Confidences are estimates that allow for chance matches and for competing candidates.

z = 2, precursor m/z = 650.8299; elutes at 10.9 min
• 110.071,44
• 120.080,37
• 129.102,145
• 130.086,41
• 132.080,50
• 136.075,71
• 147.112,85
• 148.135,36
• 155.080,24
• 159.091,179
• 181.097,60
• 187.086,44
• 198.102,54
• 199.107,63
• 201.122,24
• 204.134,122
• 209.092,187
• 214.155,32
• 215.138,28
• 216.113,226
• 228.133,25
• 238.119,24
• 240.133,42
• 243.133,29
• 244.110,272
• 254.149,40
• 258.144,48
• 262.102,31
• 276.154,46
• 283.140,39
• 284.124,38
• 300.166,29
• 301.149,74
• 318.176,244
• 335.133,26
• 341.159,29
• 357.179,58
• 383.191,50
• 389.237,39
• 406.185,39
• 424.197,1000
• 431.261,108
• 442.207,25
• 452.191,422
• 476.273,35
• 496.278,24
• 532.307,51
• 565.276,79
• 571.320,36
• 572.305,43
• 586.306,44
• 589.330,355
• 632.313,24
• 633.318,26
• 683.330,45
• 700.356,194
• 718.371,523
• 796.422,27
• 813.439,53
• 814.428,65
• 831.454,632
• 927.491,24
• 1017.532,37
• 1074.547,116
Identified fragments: 147.112 y1 +K | 204.134 y2 +G | 318.176 y3 +N | 431.261 y4 +L | 532.307 y5 +T | 589.330 y6 +G | 718.371 y7 +E | 831.454 y8 +L | 1017.532 y9 +W | 1074.547 y10 +G | 586.306 y11++ +P | 284.124 b3 +EPG | 129.102 y1-H2O | 130.086 y1-NH3 | 300.166 y3-H2O | 301.149 y3-NH3 | 571.320 y6-H2O | 572.305 y6-NH3 | 700.356 y7-H2O | 813.439 y8-H2O | 814.428 y8-NH3 | 209.092 b2-H2O | 452.191 b4-H2O | 565.276 b5-H2O | 199.107 a2 | 155.080 internal PG | 215.138 internal TL | 216.113 internal GW-CO | 228.133 internal LN | 243.133 internal LE | 244.110 internal GW | 341.159 internal PGW | 159.091 immonium W
Best candidate: EPGWLEGTLNGK - 0.99
PTMs: none
Formula: C58H89N15O19
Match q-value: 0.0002
Residues whose order the peaks leave open: none

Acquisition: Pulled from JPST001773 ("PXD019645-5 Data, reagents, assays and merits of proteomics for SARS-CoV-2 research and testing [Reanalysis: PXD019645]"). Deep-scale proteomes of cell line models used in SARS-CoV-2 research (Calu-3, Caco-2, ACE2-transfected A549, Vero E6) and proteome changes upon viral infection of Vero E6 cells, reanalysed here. Cleavage enzyme: trypsin. Run on Orbitrap Fusion Lumos.